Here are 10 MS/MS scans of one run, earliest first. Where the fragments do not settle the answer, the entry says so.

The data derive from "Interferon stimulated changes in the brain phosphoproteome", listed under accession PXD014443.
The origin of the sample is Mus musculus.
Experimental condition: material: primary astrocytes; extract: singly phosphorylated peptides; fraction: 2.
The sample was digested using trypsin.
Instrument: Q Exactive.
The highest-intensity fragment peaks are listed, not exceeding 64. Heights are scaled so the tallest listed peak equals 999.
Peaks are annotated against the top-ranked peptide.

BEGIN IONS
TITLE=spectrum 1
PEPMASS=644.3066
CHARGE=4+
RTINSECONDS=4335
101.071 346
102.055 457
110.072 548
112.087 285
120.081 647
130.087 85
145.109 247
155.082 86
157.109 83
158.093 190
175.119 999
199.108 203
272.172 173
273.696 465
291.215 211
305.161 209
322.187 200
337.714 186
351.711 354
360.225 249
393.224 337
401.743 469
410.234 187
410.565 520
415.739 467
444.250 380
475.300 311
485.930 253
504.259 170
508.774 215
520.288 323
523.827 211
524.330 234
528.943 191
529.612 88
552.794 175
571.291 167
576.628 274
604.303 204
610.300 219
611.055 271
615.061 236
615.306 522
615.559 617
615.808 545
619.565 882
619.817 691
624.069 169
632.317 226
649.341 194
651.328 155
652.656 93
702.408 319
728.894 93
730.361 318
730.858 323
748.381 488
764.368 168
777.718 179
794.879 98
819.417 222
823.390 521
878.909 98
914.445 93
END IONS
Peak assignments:
101.07	Q immonium
102.06	E immonium
112.09	R-NH3 immonium
120.08	F immonium
145.11	cleaved tag
157.11	y1-H2O
158.09	y1-NH3
175.12	y1
305.16	y2-NH3
322.19	y2
351.71	b5²⁺
415.74	b6²⁺
444.25	b7²⁺
508.77	b8²⁺
520.29	y4
619.57	precursor-H3PO4⁴⁺
619.82	precursor-H3PO4⁴⁺ iso1
651.33	y5
702.41	b5
748.38	y6
794.88	y14-H3PO4²⁺
819.42	y7
823.39	y15-H3PO4²⁺
Candidate peptides:
- (itraq4)-GK(itraq4)GGNQGEGS(ph)TERQAPMPTFR as its M+1 isotope	0.60
- (itraq4)-GK(itraq4)GGNQGEGST(ph)ERQAPMPTFR as its M+1 isotope	0.35
The site of the modification is ambiguous.

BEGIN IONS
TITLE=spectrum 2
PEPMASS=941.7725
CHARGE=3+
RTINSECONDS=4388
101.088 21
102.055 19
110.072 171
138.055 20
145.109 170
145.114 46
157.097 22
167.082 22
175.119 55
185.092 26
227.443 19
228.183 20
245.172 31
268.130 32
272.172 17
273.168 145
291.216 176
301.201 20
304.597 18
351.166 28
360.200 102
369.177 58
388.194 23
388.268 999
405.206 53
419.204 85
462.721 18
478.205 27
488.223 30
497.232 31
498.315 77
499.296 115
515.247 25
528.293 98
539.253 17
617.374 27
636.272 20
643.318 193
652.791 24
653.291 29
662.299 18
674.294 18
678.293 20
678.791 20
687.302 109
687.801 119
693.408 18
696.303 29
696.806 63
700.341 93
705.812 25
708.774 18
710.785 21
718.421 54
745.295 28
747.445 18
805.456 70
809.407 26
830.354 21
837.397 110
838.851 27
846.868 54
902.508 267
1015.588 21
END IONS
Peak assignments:
110.07	H immonium
145.11	cleaved tag
157.10	internal SP-CO
167.08	internal SP-H2O
185.09	internal SP
245.17	a1
273.17	b1
291.22	y1
360.20	b2
388.27	y2
419.20	b7²⁺
478.21	internal PAN(deam)GH
497.23	b9-H3PO4²⁺
498.32	y3-H2O
499.30	y3-NH3
515.25	internal PSTTQ
528.29	b4
617.37	y4
643.32	b5
700.34	b6
710.79	b12²⁺
718.42	y5
745.30	b13-H2O²⁺
805.46	y6
809.41	a7
837.40	b7
902.51	y7
1015.59	y8
Candidate peptides:
- (itraq4)-QSPAN(deam)GHS(ph)STNNSVSDLPSTTQPK(itraq4)	0.90
Mods: an iTRAQ 4-plex tag on the N-terminus, deamidation on N5, phosphorylation on S8 and an iTRAQ 4-plex tag on K24
Theoretical neutral mass: 2822.2963 Da

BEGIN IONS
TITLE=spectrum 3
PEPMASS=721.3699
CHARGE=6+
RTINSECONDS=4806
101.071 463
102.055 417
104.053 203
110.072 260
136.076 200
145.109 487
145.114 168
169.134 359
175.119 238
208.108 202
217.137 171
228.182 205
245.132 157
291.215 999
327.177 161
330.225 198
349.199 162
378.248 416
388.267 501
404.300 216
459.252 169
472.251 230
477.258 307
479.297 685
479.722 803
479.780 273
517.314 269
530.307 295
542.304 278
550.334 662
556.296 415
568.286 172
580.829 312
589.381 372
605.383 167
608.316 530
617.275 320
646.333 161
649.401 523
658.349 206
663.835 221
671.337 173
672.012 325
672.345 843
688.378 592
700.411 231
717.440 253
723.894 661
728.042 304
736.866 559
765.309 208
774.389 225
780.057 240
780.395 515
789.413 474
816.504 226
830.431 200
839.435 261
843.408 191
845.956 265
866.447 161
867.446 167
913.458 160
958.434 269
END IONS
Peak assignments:
101.07	Q immonium
102.06	E immonium
104.05	M immonium
110.07	H immonium
145.11	cleaved tag
217.14	internal IM-CO
245.13	internal IM
291.22	y1
330.23	internal GK(itraq4)
349.20	b2
459.25	y9³⁺
477.26	b3
479.78	y5²⁺
530.31	y6²⁺
542.30	internal PDGK(itraq4)
556.30	b4-H2O
580.83	y7²⁺
608.32	b10²⁺
663.84	b11-NH3²⁺
672.01	b16³⁺
672.35	b11²⁺
688.38	y9²⁺
723.89	y10²⁺
728.04	b18³⁺
736.87	b12²⁺
789.41	y11²⁺
845.96	y12²⁺
Candidate peptides:
- (itraq4)-GFQPSRPTAQ(deam)QEPDGK(itraq4)PAS(ph)SPVIMASQTTHK(itraq4)EEK(itraq4) as its M+1 isotope	0.75
- (itraq4)-GFQPSRPTAQQ(deam)EPDGK(itraq4)PAS(ph)SPVIMASQTTHK(itraq4)EEK(itraq4) as its M+1 isotope	0.10

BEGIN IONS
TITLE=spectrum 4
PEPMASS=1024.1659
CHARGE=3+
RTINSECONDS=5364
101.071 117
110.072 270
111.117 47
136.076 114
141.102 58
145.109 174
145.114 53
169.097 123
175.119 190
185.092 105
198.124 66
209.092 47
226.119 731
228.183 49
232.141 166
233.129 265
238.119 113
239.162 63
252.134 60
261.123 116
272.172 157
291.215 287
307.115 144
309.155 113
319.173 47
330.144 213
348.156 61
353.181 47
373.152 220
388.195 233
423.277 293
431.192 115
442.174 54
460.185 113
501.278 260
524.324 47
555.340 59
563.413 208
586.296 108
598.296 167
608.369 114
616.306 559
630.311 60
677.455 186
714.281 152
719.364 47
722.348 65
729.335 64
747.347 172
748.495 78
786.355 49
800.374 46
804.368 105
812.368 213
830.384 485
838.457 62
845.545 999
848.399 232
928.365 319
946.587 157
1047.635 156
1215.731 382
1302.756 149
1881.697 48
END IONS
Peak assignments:
101.07	Q immonium
136.08	Y immonium
141.10	internal PA-CO
145.11	cleaved tag
169.10	internal PA
185.09	internal SP
198.12	internal PQ-CO
226.12	internal PQ
232.14	b1
233.13	internal PY-CO
261.12	internal PY
291.22	y1
319.17	b2
330.14	internal PYS-H2O
348.16	internal PYS
373.15	internal PQM(ox)
388.20	b3-H3PO4
423.28	y5²⁺
460.19	internal PQM(ox)S
501.28	b4-H3PO4
524.32	y7²⁺
555.34	internal PANK(itraq4)
563.41	y2
608.37	y9²⁺
616.31	b5-H3PO4
677.46	y3
714.28	b5
747.35	b6-H3PO4
748.50	y4
845.55	y5
848.40	b7-H3PO4
928.37	b7-H2O
946.59	y6
1047.64	y7
1215.73	y9
1302.76	y10
Candidate peptides:
- (itraq4)-SSS(ph)LDMTPYSTPQM(ox)SPATTPANK(itraq4)K(itraq4) as its M+2 isotope	0.99
Mods: an iTRAQ 4-plex tag on the N-terminus, phosphorylation on S3, oxidation on M14, an iTRAQ 4-plex tag on K23 and an iTRAQ 4-plex tag on K24
Theoretical neutral mass: 3067.4609 Da

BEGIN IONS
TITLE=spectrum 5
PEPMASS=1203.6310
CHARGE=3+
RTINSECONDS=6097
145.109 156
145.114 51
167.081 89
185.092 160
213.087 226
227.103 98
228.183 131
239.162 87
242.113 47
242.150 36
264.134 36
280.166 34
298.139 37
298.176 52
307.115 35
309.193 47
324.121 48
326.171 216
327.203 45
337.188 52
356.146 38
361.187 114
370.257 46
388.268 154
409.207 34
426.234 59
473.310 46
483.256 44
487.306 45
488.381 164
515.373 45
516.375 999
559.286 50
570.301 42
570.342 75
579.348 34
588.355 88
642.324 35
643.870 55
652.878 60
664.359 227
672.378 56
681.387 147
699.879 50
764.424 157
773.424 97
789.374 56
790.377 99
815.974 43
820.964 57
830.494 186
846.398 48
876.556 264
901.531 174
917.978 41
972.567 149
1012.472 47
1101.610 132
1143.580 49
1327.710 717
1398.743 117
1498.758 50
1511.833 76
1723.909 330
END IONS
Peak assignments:
145.11	cleaved tag
167.08	internal PS-H2O
185.09	internal PS
213.09	internal PD
227.10	internal PE
242.11	internal GPS
242.15	internal LQ
280.17	internal PSL-H2O
298.14	internal APE
298.18	internal PSL
326.17	internal PDL
356.15	internal PEE
370.26	y2-H2O
388.27	y2
426.23	internal PSLQ
487.31	b7-H3PO4²⁺
488.38	a2
516.38	b2
588.36	b9-H3PO4²⁺
652.88	b10-H3PO4²⁺
664.36	y11²⁺
681.39	b11-H3PO4²⁺
699.88	y12²⁺
773.42	b13-H3PO4²⁺
830.49	y6
876.56	b6-H3PO4
901.53	y7
917.98	y16-NH3²⁺
972.57	y8
1101.61	y9
1327.71	y11
1398.74	y12
1511.83	y13
1723.91	y15
Candidate peptides:
- (itraq4)-VK(itraq4)PPPS(ph)PTTEGPSLQPDLAPEEAAGTQRPK(itraq4) as its M+1 isotope	0.95
Mods: an iTRAQ 4-plex tag on the N-terminus, an iTRAQ 4-plex tag on K2, phosphorylation on S6 and an iTRAQ 4-plex tag on K30
Theoretical neutral mass: 3606.8660 Da

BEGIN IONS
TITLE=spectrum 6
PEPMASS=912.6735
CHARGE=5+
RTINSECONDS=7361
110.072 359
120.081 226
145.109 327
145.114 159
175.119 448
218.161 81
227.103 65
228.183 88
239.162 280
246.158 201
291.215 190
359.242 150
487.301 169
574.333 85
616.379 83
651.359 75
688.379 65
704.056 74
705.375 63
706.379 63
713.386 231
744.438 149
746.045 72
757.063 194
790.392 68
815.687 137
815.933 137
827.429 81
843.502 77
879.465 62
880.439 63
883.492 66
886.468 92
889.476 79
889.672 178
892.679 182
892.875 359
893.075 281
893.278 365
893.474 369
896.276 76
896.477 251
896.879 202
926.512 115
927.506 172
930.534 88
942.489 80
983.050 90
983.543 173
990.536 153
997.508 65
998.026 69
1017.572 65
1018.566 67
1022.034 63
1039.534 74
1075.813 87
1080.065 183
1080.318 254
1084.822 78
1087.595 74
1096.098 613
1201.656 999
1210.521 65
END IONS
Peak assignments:
110.07	H immonium
120.08	F immonium
145.11	cleaved tag
175.12	y1
218.16	a1
227.10	internal PE
246.16	b1
359.24	b2
487.30	b3
574.33	b4
616.38	y6
705.38	b5
706.38	b5 iso1
744.44	y7
746.05	b16³⁺
843.50	y8
892.68	precursor-H3PO4⁵⁺
892.88	precursor-H3PO4⁵⁺ iso1
893.08	precursor-H3PO4⁵⁺ iso2
893.28	precursor-H3PO4⁵⁺ iso3
926.51	y17²⁺
930.53	y9
983.05	y18²⁺
983.54	y18²⁺ iso1
1017.57	y10
1018.57	y10 iso1
1096.10	y20²⁺
1201.66	y12
Candidate peptides:
- (itraq4)-TIQSMHLQRS(ph)TENVNK(itraq4)MPELSSFGK(itraq4)PSSSVQGTGLIR as its M+2 isotope	0.45
- (itraq4)-TIQSMHLQRST(ph)ENVNK(itraq4)MPELSSFGK(itraq4)PSSSVQGTGLIR as its M+2 isotope	0.25
- (itraq4)-TIQSMHLQRS(ph)TENVN(deam)K(itraq4)MPELSSFGK(itraq4)PSSSVQGTGLIR as its M+1 isotope	0.05

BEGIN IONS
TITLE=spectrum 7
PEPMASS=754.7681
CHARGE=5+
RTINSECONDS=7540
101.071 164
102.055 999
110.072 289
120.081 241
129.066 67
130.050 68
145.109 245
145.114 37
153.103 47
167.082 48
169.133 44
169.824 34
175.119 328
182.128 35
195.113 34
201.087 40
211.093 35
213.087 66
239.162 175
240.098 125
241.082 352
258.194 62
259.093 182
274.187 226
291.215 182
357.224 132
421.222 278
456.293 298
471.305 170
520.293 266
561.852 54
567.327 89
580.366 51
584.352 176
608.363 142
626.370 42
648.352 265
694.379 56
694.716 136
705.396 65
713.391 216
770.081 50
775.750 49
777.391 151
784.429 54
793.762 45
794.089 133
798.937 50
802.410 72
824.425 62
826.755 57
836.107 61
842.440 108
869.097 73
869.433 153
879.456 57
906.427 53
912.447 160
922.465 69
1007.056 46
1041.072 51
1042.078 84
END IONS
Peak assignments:
101.07	Q immonium
102.06	E immonium
110.07	H immonium
120.08	F immonium
145.11	cleaved tag
175.12	y1
258.19	b1
274.19	y2
357.22	y3-CH4SO
421.22	y3
456.29	y4-CH4SO
471.31	b3
520.29	y4
561.85	b7²⁺
580.37	a4
584.35	y5-CH4SO
608.36	b4
626.37	b8²⁺
648.35	y5
713.39	y6-CH4SO
777.39	y6
802.41	b17³⁺
842.44	y7-CH4SO
869.10	b19³⁺
869.43	b19³⁺ iso1
906.43	y7
1041.07	b15-H3PO4²⁺
Candidate peptides:
- (itraq4)-IVNHLEK(itraq4)ESQEFLRS(ph)PEAEEEEEQVM(ox)VR as its M+1 isotope	0.75
- (itraq4)-IVNHLEK(itraq4)ES(ph)QEFLRSPEAEEEEEQVM(ox)VR as its M+1 isotope	0.25
The site of the modification is ambiguous.

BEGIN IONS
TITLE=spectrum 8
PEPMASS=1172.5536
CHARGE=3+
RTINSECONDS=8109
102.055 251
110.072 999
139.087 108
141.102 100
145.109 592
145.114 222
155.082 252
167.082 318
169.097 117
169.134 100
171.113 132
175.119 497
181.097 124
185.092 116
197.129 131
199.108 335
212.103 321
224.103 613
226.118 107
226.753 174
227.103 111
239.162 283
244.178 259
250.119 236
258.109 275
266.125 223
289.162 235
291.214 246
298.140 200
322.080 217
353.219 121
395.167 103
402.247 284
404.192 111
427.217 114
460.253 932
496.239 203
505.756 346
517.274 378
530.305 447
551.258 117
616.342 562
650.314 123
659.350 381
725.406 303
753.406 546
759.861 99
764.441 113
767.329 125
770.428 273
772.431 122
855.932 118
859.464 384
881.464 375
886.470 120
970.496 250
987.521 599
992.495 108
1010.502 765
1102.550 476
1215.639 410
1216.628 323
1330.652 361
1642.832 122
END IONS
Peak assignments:
102.06	E immonium
110.07	H immonium
145.11	cleaved tag
175.12	y1
244.18	b1
289.16	y2
395.17	internal HQE
402.25	y3
427.22	internal PTLD
530.31	y4
659.35	y5
772.43	y6
855.93	y15-H2O²⁺
859.46	y7
970.50	y8-NH3
987.52	y8
992.50	b8-H3PO4
1102.55	y9
1215.64	y10
1330.65	y11
Candidate peptides:
- (itraq4)-VT(ph)N(deam)GVHQEPNTGSSPGSPTLDIDQSIEQLNR	0.35
- (itraq4)-VTNGVHQEPNTGSS(ph)PGSPTLDIDQSIEQLNR as its M+1 isotope	0.15
- (itraq4)-VTNGVHQEPNTGSSPGS(ph)PTLDIDQSIEQLNR as its M+1 isotope	0.15
- (itraq4)-VTNGVHQEPNTGS(ph)SPGSPTLDIDQSIEQLNR as its M+1 isotope	0.05

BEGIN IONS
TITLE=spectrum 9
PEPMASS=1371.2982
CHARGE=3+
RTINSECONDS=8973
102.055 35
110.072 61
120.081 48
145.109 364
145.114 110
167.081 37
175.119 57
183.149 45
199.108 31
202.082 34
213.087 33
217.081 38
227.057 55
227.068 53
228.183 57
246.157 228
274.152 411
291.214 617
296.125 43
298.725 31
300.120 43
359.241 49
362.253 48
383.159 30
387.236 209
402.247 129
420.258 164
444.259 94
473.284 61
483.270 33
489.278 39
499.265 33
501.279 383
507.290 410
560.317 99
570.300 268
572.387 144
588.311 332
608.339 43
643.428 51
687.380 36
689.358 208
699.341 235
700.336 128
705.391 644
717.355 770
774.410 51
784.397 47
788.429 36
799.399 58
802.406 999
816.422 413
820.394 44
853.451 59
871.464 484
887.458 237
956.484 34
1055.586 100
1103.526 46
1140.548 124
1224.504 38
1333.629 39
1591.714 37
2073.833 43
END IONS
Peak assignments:
102.06	E immonium
120.08	F immonium
145.11	cleaved tag
199.11	internal PT
202.08	internal NS
217.08	internal SE
246.16	a1
274.15	b1
291.21	y1
359.24	a2
387.24	b2
402.25	y2-H2O
420.26	y2
473.28	a3
483.27	b3-H2O
489.28	y3-H2O
501.28	b3
507.29	y3
560.32	a4
570.30	b4-H2O
588.31	b4
608.34	y4
687.38	y5-H2O
689.36	a5
699.34	b5-H2O
705.39	y5
717.36	b5
774.41	y6-H3PO4
788.43	a6
799.40	b6-NH3
816.42	b6
871.46	y7-H3PO4
887.46	b7
956.48	b8-H2O
1055.59	y9-H3PO4
1103.53	b9
1333.63	b11
Candidate peptides:
- (itraq4)-ELNSEVASETESTVDSEFSRPQFEDLAPS(ph)PTSEK(itraq4) as its M+1 isotope	0.99
Mods: an iTRAQ 4-plex tag on the N-terminus, phosphorylation on S29 and an iTRAQ 4-plex tag on K34
Theoretical neutral mass: 4109.8722 Da

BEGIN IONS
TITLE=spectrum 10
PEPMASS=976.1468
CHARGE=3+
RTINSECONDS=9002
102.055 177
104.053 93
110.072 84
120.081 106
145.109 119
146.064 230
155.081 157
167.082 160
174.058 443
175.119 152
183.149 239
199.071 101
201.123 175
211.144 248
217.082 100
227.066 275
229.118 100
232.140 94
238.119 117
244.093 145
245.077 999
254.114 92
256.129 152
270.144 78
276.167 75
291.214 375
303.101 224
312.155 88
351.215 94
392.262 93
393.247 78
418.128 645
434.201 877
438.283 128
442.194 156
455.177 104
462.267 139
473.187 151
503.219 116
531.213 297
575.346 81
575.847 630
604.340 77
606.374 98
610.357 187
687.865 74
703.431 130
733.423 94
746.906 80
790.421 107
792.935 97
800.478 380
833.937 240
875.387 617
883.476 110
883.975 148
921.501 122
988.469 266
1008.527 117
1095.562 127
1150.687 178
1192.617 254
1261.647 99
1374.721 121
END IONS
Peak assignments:
145.11	cleaved tag
175.12	y1
232.14	b1
238.12	internal PGT-H2O
256.13	internal PGT
276.17	y2
434.20	b3
442.19	internal DPTQ
462.27	y4
575.35	y5
687.87	y14-H3PO4²⁺
733.42	y7
792.94	y16-H3PO4²⁺
875.39	b7
921.50	y9
988.47	b8
1008.53	y10
1095.56	y11
1192.62	y12
1261.65	y13-H3PO4
1374.72	y14-H3PO4
Candidate peptides:
- (itraq4)-SSDPTQDLPGTPLLS(ph)PSSSTSALSVTR as its M+1 isotope	0.98
Mods: an iTRAQ 4-plex tag on the N-terminus and phosphorylation on S15
Theoretical neutral mass: 2924.4138 Da